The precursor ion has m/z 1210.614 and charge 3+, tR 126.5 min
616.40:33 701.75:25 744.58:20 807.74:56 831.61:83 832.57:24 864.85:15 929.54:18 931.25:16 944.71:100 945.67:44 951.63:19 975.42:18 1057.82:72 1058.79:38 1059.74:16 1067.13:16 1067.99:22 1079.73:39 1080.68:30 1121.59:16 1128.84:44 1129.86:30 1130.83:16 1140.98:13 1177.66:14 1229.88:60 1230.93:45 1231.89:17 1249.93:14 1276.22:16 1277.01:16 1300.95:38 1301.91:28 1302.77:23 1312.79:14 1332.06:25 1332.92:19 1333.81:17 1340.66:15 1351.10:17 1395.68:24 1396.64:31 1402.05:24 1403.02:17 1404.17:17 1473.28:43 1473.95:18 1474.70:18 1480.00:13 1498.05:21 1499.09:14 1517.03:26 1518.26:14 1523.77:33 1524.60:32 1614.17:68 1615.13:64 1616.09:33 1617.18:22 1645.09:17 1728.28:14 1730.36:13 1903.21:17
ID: GIVESVTHQQLGTFFEENPDTATAIISKAVEAAR
Estimated confidence: confident
Other possibilities: none close
Formula: C159H253N43O54
Intensity explained: 68%
Protein: DNA gyrase subunit B (gyrB, D4GZ01)
Precursor neutral mass: 3628.820 Da
Peak assignments:
616.40 33 y6
701.75 25 y14++
744.58 20 y7
807.74 56 y16++
831.61 83 y8
832.57 24 y8 M+1
864.85 15 y17++
929.54 18 none
931.25 16 none
944.71 100 y9
945.67 44 y9 M+1
951.63 19 b9
975.42 18 none
1057.82 72 y10
1058.79 38 y10 M+1
1059.74 16 none
1067.13 16 y20++
1067.99 22 none
1079.73 39 b10
1080.68 30 b10 M+1
1121.59 16 none
1128.84 44 y11
1129.86 30 y11 M+1
1130.83 16 none
1140.98 13 y21++
1177.66 14 none
1229.88 60 y12
1230.93 45 y12 M+1
1231.89 17 none
1249.93 14 b12
1276.22 16 y24++
1277.01 16 none
1300.95 38 y13
1301.91 28 y13 M+1
1302.77 23 none
1312.79 14 none
1332.06 25 none
1332.92 19 none
1333.81 17 none
1340.66 15 y25++
1351.10 17 none
1395.68 24 none
1396.64 31 none
1402.05 24 y14
1403.02 17 y14 M+1
1404.17 17 none
1473.28 43 none
1473.95 18 none
1474.70 18 none
1480.00 13 b14-H2O
1498.05 21 b14
1499.09 14 b14 M+1
1517.03 26 y15
1518.26 14 none
1523.77 33 none
1524.60 32 none
1614.17 68 y16
1615.13 64 y16 M+1
1616.09 33 none
1617.18 22 none
1645.09 17 b15
1728.28 14 none
1730.36 13 y32++
1903.21 17 b17

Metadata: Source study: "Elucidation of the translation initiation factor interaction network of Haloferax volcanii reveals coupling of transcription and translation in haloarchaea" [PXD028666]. The sample comes from Haloferax volcanii. The study maps the protein-protein interaction network of archaeal translation initiation factors and RNA polymerase subunits in Haloferax volcanii. N-terminally His6-tagged baits were overproduced in deletion or wild-type strains, affinity isolated under high salt, and co-isolated proteins identified by LC-MS/MS, with DHFR-overproducing and empty-vector strains as negative controls, in three biological replicates. The sample: material: cytoplasmic extract, nickel affinity eluate; extract: His6-tag co-affinity isolation, tryptic digest. Protease: trypsin. The fragmentation method was CID, and the measurements were made on LTQ Orbitrap Velos. Fragments were measured at unit resolution, so match them within 0.5 m/z.